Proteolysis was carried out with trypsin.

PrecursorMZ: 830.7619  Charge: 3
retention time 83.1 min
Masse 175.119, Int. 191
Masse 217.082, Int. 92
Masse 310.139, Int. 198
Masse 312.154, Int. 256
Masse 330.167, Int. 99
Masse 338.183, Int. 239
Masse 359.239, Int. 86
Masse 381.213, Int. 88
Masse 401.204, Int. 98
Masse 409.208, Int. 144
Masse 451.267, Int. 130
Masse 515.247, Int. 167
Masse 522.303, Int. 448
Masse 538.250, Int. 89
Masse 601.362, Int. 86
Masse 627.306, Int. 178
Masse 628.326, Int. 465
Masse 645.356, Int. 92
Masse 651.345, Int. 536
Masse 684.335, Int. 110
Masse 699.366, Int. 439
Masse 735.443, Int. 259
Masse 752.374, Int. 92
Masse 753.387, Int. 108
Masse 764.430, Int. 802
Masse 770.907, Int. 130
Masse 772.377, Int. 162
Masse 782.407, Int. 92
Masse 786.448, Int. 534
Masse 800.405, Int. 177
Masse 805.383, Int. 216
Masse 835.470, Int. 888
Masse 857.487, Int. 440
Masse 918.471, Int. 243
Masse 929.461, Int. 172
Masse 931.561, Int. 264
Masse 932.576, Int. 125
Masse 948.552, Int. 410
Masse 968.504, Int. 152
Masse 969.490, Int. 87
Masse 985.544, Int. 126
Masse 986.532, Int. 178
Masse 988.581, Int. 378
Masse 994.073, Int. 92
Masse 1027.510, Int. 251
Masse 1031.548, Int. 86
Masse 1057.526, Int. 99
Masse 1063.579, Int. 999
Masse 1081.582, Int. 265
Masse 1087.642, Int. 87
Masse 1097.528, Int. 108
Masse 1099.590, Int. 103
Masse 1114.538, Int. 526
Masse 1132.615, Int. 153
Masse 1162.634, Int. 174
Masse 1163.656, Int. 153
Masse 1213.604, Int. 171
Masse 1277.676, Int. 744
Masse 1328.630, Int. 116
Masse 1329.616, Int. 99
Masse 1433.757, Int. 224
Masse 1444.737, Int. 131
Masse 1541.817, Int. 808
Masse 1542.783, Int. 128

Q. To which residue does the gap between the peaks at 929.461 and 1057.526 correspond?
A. The gap amounts to 128.065; the matching residue is glutamine (Q) at residue mass 128.059.

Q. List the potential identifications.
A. KDAEALATEQGVDVDLALEALYR [very strong]

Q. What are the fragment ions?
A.
175.119	y1
338.183	y2
451.267	y3
522.303	y4
651.345	y5
764.430	y6
835.470	y7
948.552	y8
1063.579	y9
1162.634	y10
1277.676	y11
1433.757	y13
515.247	b5
628.326	b6
699.366	b7
800.405	b8
929.461	b9
1057.526	b10
1114.538	b11
1213.604	b12
1328.630	b13
782.407	b8-H2O

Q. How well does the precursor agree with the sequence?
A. The theoretical m/z is 830.7623, which gives an error of -0.4 ppm.

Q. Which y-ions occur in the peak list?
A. y1, y2, y3, y4, y5, y6, y7, y8, y9, y10, y11 and y13.

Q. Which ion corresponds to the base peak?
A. Peak m/z 1063.579 -> y9: the last 9 residues (DLALEALYR), charge 1+.